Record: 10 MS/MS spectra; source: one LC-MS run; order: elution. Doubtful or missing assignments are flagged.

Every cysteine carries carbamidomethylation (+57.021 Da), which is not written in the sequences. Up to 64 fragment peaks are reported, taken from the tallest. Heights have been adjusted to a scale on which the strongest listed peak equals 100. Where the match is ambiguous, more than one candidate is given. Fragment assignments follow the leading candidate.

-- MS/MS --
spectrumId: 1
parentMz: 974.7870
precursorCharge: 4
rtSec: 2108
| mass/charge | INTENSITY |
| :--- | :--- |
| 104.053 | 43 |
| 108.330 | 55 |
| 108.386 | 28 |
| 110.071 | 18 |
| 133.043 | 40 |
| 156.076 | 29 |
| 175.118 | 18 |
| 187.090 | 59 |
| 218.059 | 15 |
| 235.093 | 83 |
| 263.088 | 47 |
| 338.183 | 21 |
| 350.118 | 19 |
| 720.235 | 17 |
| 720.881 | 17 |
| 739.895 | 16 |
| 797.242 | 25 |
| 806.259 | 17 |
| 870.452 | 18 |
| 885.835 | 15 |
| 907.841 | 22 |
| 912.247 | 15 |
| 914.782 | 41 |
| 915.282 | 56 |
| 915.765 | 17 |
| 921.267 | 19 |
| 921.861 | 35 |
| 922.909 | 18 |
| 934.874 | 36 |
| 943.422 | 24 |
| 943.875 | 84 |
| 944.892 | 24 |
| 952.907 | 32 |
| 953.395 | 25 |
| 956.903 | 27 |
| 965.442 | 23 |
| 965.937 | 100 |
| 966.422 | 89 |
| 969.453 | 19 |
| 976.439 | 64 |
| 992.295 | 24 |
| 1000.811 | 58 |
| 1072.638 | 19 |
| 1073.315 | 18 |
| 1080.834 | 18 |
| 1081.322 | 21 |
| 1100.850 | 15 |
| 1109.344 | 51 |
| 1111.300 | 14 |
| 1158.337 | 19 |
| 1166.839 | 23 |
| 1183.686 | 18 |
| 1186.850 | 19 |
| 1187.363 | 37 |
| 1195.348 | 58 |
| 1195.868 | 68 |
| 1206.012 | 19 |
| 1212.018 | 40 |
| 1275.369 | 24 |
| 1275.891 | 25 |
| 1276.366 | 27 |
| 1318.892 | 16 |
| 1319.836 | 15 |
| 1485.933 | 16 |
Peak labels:
156.076,y1+ +H
921.267,y8+
1187.363,y10+ +HE
720.235,y12++ +HD
806.259,y14++ +GD
914.782,y16++ +GC
1000.811,y18++ +GD
1080.834,y19++ +C
720.881,y19+++
1109.344,y20++ +G
739.895,y20+++
1166.839,y21++ +D
1195.348,y22++ +G
797.242,y22+++
1275.369,y23++ +C
1318.892,y24++ +S
1072.638,y29+++
1212.018,y34+++
263.088,b2+ +MM
350.118,b3+ +S
992.295,y18-NH3++
1158.337,y21-NH3++
1186.850,y22-NH3++
235.093,a2+
104.053,imm(M)
110.071,imm(H)
133.043,imm(C(cam))
915.282,y16++ 13C
Best hit: MMSGGGCSCGCDSCGDGCGDGCGDHDHEGCGCGCNH - 90%
Formula: C135H202N52O62S11; Backbone bonds with an ion: 16 of 35; From protein: Peptidyl-prolyl cis-trans isomerase (DWX27_18920, A0A412P214); Protein's organism: Bacteroides intestinalis

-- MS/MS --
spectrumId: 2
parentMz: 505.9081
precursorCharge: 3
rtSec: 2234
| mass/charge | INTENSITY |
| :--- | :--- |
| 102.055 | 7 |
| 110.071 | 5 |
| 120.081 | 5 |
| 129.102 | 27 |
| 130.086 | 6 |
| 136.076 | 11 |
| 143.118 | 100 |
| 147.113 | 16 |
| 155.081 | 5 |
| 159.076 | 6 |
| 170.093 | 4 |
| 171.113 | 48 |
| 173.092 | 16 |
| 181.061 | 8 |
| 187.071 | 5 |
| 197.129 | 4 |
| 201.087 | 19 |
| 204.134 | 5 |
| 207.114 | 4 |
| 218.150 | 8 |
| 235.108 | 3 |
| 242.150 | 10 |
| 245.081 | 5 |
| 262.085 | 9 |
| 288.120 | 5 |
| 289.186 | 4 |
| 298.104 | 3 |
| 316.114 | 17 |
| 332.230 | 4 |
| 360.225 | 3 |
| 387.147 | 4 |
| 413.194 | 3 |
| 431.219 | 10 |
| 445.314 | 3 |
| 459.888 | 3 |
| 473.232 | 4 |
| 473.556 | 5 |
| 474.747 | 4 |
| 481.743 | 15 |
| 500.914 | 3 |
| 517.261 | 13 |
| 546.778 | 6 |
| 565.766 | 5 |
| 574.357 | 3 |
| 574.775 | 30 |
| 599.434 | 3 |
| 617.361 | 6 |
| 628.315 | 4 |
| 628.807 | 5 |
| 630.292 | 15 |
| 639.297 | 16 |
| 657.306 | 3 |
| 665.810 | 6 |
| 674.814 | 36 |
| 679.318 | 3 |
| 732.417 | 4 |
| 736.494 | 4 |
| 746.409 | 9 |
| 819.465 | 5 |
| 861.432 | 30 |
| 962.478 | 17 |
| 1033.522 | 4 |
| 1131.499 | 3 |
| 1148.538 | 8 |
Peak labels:
147.113,y1+ +K
204.134,y2+ +G
332.230,y3+ +K
445.314,y4+ +L
574.357,y5+ +E
819.465,y8+ +SGT
262.085,b2+ +NM[+15.9949]
129.102,y1-H2O+
130.086,y1-NH3+
102.055,imm(E)
136.076,imm(Y)
Best hit: NM[+15.9949]YNGTSGTELKGK - 90%
Formula: C62H102N18O24S; Backbone bonds with an ion: 7 of 13

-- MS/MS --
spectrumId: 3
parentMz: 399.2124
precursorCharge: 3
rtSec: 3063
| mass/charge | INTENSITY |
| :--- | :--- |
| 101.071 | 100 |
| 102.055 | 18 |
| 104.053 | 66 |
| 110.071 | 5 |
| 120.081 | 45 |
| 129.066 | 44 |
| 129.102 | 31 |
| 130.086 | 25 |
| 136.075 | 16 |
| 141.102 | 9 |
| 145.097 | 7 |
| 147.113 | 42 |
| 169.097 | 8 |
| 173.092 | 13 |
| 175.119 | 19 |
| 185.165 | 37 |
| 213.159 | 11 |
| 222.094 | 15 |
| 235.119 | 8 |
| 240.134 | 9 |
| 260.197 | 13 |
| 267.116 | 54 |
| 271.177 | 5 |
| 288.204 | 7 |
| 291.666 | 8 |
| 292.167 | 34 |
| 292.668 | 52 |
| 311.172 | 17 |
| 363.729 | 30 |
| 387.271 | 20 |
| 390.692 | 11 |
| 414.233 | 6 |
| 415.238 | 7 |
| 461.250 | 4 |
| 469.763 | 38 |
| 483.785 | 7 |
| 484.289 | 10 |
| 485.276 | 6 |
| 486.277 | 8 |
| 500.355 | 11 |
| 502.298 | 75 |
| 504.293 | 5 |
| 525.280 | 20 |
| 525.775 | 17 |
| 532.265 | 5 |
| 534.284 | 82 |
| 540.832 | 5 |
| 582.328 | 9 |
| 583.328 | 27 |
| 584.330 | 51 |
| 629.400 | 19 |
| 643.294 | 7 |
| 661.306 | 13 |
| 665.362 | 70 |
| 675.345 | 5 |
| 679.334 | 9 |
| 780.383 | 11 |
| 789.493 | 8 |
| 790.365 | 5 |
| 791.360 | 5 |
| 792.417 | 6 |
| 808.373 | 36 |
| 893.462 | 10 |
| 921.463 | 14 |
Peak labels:
147.113,y1+ +K
260.197,y2+ +I
469.763,y7++
534.284,y8++ +E
129.066,b2+ +GA
129.102,y1-H2O+
130.086,y1-NH3+
461.250,y7-NH3++
525.280,y8-H2O++
525.775,y8-NH3++
101.071,a2+
532.265,NRFN internal
102.055,imm(E)
120.081,imm(F)
Best hit: GAENRFNFIK - 90%
Formula: C54H82N16O15; Backbone bonds with an ion: 4 of 9; From protein: Elongation factor G (DWX27_15790, A0A3E4KYX4); Protein's organism: Bacteroides intestinalis

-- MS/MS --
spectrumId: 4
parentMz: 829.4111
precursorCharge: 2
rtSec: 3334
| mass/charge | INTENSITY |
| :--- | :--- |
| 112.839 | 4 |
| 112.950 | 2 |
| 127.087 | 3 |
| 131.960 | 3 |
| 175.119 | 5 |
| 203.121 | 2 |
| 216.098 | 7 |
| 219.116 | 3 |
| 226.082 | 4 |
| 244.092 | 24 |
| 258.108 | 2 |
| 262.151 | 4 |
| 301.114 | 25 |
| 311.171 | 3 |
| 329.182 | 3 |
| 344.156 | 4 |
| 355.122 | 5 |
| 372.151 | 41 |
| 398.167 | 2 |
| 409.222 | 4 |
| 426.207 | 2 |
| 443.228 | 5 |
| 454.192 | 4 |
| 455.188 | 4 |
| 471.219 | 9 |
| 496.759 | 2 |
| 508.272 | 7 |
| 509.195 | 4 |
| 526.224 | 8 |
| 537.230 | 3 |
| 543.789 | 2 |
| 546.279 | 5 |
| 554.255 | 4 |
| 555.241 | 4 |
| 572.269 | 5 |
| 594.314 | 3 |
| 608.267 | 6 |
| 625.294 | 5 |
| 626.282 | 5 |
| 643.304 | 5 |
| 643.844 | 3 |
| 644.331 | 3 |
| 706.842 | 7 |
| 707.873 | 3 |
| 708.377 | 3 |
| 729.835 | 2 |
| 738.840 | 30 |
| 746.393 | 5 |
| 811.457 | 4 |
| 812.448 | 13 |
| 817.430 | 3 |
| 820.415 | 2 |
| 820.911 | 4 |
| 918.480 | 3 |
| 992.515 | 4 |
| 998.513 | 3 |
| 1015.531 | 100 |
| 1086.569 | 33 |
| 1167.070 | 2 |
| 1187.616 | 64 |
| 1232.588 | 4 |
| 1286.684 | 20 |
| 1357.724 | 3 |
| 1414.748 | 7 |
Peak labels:
175.119,y1+ +R
262.151,y2+ +S
409.222,y3+ +F
546.279,y4+ +H
746.393,y6+ +SL
817.430,y7+ +A
918.480,y8+ +T
1015.531,y9+ +P
508.272,y9++
1086.569,y10+ +A
543.789,y10++
1187.616,y11+ +T
594.314,y11++
1286.684,y12+ +V
643.844,y12++
1357.724,y13+ +A
1414.748,y14+ +G
707.873,y14++
244.092,b2+ +NE
301.114,b3+ +G
372.151,b4+ +A
471.219,b5+ +V
572.269,b6+ +T
643.304,b7+ +A
998.513,y9-NH3+
226.082,b2-H2O+
355.122,b4-NH3+
454.192,b5-NH3+
554.255,b6-H2O+
555.241,b6-NH3+
625.294,b7-H2O+
626.282,b7-NH3+
1232.588,b13-NH3+
216.098,a2+
344.156,a4+
443.228,a5+
820.415,p-H2O++
820.911,p-NH3++
258.108,EGA internal
329.182,GAVT internal
708.377,y14++ 13C
Best hit: NEGAVTAPTASLHFSR - 90%
Formula: C71H112N22O24; Backbone bonds with an ion: 13 of 15

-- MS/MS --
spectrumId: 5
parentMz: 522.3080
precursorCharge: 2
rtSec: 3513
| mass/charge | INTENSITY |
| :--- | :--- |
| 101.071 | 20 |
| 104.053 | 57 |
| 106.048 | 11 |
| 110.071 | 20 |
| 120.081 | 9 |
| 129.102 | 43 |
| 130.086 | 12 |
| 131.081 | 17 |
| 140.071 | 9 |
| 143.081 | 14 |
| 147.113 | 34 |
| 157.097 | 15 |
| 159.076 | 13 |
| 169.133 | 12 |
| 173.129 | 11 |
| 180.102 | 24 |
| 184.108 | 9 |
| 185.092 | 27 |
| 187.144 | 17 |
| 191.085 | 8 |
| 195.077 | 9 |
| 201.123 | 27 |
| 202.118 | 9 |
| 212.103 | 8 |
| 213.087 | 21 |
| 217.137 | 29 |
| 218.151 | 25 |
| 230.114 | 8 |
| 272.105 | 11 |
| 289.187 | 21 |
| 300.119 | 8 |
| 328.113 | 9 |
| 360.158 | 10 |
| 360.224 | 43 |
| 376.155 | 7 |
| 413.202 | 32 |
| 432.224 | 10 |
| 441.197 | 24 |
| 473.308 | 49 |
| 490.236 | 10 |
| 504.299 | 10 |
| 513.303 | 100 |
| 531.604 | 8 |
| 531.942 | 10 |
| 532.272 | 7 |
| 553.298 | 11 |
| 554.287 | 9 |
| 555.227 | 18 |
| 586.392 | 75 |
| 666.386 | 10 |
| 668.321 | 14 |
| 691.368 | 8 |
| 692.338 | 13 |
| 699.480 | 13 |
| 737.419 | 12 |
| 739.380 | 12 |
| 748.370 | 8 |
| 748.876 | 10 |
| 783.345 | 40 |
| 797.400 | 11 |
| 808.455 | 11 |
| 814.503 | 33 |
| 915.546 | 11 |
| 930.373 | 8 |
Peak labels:
147.113,y1+ +K
218.151,y2+ +A
289.187,y3+ +A
360.224,y4+ +A
473.308,y5+ +I
586.392,y6+ +L
699.480,y7+ +I
814.503,y8+ +D
915.546,y9+ +T
230.114,b2+ +QT
129.102,y1-H2O+
130.086,y1-NH3+
201.123,y2-NH3+
212.103,b2-H2O+
213.087,b2-NH3+
328.113,b3-NH3+
441.197,b4-NH3+
553.298,b5-H2O+
554.287,b5-NH3+
666.386,b6-H2O+
737.419,b7-H2O+
808.455,b8-H2O+
101.071,a1+
202.118,a2+
513.303,p-H2O++
143.081,AA internal
Best hit: QTDILIAAAK - 99%
Formula: C46H82N12O15; Backbone bonds with an ion: 9 of 9

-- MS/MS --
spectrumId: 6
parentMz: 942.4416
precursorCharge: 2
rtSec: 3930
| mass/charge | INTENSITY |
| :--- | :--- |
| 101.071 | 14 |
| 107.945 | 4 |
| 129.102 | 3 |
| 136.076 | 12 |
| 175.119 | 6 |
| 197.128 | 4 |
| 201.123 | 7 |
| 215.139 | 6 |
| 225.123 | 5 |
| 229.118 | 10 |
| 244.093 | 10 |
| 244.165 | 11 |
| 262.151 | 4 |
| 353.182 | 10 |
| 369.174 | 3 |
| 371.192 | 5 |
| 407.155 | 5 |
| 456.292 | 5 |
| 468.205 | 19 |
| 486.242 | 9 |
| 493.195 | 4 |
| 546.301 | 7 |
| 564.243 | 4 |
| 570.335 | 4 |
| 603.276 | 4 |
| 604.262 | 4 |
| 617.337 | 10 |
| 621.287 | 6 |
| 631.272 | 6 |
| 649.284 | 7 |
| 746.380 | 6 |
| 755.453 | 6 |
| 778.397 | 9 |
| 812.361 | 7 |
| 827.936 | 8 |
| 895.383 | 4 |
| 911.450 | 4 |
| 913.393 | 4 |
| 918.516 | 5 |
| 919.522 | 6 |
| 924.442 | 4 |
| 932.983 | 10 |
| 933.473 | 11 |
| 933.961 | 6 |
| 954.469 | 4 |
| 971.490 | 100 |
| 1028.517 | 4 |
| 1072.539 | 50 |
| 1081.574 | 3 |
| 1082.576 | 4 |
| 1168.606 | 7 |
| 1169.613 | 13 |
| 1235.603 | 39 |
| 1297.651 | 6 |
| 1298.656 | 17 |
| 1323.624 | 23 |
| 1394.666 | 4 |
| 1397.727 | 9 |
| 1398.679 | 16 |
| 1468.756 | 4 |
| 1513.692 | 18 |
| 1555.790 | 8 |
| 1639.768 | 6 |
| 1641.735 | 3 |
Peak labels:
175.119,y1+ +R
262.151,y2+ +S
546.301,y5+ +GNL
617.337,y6+ +A
746.380,y7+ +E
971.490,y9+ +PQ
1072.539,y10+ +T
1235.603,y11+ +Y
1513.692,y13+ +DY
371.192,b3+ +ELQ
649.284,b5+ +DY
913.393,b7+ +YT
954.469,y9-NH3+
225.123,b2-H2O+
353.182,b3-H2O+
468.205,b4-H2O+
631.272,b5-H2O+
895.383,b7-H2O+
215.139,a2+
621.287,a5+
201.123,LS internal
244.093,QD internal
407.155,QDY internal
101.071,imm(Q)
136.076,imm(Y)
Best hit: ELQDYYTPQEAGNLSR - 99%
Formula: C81H122N22O30; Backbone bonds with an ion: 9 of 15; From protein: Release factor glutamine methyltransferase (prmC, A0A6N2X891); Protein's organism: Bacteroides intestinalis
Further peaks fit a co-eluting peptide: EVVSAVESYYGKNPIAR/2 at m/z 941.49, with b2+ 229.118, y4+ 456.292, y5+ 570.335, y7+ 755.453, y8+ 918.516, y9+ 1081.574, y10+ 1168.606, y11+ 1297.651

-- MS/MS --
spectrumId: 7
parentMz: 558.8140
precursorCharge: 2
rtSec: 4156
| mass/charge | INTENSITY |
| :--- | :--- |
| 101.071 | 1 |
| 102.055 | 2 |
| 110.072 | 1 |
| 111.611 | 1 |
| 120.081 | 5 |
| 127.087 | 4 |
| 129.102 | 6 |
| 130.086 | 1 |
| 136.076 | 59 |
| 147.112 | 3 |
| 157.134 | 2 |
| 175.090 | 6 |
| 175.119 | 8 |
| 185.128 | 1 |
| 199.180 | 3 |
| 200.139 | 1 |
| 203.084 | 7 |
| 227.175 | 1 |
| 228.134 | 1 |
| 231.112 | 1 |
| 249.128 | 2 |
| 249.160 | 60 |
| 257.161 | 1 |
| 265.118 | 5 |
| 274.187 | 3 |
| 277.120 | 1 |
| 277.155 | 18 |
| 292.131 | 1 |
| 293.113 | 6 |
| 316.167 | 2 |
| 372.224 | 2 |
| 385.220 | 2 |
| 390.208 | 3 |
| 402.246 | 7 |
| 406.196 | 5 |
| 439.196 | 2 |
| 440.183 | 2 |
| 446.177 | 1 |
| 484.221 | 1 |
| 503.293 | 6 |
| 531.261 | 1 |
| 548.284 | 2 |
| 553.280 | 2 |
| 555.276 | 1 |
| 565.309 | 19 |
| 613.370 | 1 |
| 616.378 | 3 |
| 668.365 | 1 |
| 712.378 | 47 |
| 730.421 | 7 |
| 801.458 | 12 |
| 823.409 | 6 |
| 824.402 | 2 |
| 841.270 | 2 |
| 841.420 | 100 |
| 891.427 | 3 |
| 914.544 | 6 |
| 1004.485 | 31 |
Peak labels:
175.119,y1+ +R
390.208,y3+ +TN
503.293,y4+ +L
616.378,y5+ +I
730.421,y6+ +N
801.458,y7+ +A
914.544,y8+ +I
203.084,b2+ +AM
316.167,b3+ +I
484.221,b5-NH3+
175.090,a2+
Best hit: AMIANILTNR - 90%
Formula: C47H85N15O14S; Backbone bonds with an ion: 7 of 9; From protein: histidine kinase (DWX27_14020, A0AAQ0RS48); Protein's organism: Bacteroides intestinalis

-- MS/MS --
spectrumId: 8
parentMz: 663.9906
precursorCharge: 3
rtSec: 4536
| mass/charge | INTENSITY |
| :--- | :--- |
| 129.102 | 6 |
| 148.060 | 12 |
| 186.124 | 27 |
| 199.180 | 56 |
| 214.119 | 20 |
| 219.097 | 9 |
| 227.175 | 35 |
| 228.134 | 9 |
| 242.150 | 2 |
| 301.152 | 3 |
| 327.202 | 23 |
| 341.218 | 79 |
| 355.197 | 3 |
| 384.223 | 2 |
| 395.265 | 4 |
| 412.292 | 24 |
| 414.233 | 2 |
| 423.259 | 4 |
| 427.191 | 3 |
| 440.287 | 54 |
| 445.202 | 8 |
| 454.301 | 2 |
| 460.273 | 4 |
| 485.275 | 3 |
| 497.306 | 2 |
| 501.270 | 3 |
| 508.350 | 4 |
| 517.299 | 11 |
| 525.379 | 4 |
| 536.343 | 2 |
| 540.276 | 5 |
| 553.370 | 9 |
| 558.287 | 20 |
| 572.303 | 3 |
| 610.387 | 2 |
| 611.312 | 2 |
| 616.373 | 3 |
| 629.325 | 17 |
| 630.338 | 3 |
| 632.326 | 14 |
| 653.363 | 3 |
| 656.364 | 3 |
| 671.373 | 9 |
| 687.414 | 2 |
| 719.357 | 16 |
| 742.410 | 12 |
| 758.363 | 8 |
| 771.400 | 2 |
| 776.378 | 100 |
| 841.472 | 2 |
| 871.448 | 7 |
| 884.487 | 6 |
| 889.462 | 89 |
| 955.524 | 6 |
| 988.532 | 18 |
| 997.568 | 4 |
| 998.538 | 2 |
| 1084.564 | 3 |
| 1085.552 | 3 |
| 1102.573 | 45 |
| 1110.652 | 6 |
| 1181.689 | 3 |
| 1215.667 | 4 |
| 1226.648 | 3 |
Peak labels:
616.373,y5+
687.414,y6+ +A
242.150,b3+ +LGA
Best hit: LGAIDENMDTNEATQLVR - 60%; alternatively another sequence or form - 40%
Further peaks fit a co-eluting peptide: IINVLGSDGKLAE/2 at m/z 664.87, with y1+ 148.060, y2+ 219.097, b2+ 227.175, b3+ 341.218, b4+ 440.287, y4+ 460.273, y5+ 517.299, b5+ 553.370, y6+ 632.326, y7+ 719.357, y8+ 776.378, y9+ 889.462, y10+ 988.532, b10+ 997.568, y11+ 1102.573, b11+ 1110.652, b12+ 1181.689

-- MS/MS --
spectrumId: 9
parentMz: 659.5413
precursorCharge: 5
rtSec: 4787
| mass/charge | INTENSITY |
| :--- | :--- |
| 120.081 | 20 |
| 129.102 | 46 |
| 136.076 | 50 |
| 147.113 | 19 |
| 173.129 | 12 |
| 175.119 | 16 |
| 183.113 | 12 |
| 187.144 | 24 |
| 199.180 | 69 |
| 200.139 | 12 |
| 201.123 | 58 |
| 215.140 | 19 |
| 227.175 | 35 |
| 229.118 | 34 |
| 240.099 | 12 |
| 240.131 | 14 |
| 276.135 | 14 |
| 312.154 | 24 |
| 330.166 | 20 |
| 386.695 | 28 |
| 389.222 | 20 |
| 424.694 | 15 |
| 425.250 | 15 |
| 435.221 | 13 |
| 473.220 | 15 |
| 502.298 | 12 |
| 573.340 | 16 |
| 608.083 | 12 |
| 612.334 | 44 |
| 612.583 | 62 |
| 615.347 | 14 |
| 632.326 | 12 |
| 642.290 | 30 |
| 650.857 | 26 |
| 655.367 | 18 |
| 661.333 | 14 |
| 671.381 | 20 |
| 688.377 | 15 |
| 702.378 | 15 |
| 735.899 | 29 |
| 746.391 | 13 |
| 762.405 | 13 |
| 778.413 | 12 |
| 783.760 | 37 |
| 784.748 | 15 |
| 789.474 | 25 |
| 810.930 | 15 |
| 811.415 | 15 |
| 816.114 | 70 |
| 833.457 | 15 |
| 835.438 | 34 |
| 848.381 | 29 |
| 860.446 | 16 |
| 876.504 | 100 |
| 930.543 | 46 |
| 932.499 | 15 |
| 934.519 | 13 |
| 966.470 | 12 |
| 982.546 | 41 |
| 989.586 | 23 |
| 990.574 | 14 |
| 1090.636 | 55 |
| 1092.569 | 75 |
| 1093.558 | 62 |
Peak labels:
175.119,y1+ +R
502.298,y4+ +DIV
573.340,y5+ +A
671.381,y12++
735.899,y13++ +E
982.546,y18++
655.367,y18+++
783.760,y21+++ +PCK
816.114,y22+++ +P
848.381,b7+
424.694,b7++
473.220,b8++ +P
612.334,y11-NH3++
312.154,VET-H2O internal
330.166,VET internal
Best hit: SDKKEEMPPCKPPTVVETRPSVLDADIVR - 90%
Formula: C141H237N39O47S2; Backbone bonds with an ion: 8 of 28

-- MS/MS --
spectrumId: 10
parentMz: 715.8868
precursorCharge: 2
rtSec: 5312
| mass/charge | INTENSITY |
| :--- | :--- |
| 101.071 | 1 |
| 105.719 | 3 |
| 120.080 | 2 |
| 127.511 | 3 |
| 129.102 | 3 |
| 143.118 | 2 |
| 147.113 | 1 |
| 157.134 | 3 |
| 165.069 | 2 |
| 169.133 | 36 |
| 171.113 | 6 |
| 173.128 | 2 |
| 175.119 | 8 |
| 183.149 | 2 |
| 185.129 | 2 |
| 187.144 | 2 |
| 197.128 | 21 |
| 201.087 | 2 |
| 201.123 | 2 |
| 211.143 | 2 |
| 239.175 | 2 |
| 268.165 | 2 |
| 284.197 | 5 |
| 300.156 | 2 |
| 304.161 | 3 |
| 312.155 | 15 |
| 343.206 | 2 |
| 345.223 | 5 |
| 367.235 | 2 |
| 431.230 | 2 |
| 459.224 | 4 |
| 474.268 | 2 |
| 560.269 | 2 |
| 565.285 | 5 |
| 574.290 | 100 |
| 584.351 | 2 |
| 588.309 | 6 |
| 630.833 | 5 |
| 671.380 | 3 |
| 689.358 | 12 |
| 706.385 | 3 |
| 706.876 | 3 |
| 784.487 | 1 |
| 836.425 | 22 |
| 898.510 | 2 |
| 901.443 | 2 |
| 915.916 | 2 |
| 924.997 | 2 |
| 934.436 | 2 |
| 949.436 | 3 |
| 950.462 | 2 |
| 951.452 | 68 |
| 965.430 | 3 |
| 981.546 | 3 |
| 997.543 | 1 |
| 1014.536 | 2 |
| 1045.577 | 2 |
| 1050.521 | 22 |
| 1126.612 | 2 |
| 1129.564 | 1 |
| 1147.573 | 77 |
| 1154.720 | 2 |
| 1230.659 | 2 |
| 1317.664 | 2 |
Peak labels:
175.119,y1+ +R
345.223,y3+ +GI
474.268,y4+ +E
588.309,y5+ +N
689.358,y6+ +T
836.425,y7+ +F
951.452,y8+ +D
1050.521,y9+ +V
1147.573,y10+ +P
574.290,y10++
630.833,y11++ +I
171.113,b2+ +LG
284.197,b3+ +I
1129.564,y10-H2O+
565.285,y10-H2O++
143.118,a2+
706.876,p-H2O++
169.133,PV-CO internal
183.149,IP-CO internal
197.128,PV internal
211.143,IP internal
268.165,GIP internal
300.156,EGI internal
312.155,PVD internal
367.235,GIPV internal
459.224,PVDF internal
560.269,PVDFT internal
120.080,imm(F)
Best hit: LGIPVDFTNEGIR - 99%
Formula: C64H103N17O20; Backbone bonds with an ion: 10 of 12

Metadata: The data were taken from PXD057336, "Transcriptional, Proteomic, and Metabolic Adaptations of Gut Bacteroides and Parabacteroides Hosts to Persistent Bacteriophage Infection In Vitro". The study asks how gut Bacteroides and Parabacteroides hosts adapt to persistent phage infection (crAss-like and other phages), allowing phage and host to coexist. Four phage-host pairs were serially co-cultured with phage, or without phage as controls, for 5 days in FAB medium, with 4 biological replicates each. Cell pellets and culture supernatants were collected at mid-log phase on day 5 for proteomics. Proteolysis: trypsin. Tandem mass spectra were obtained on Orbitrap Exploris 480 by means of HCD fragmentation.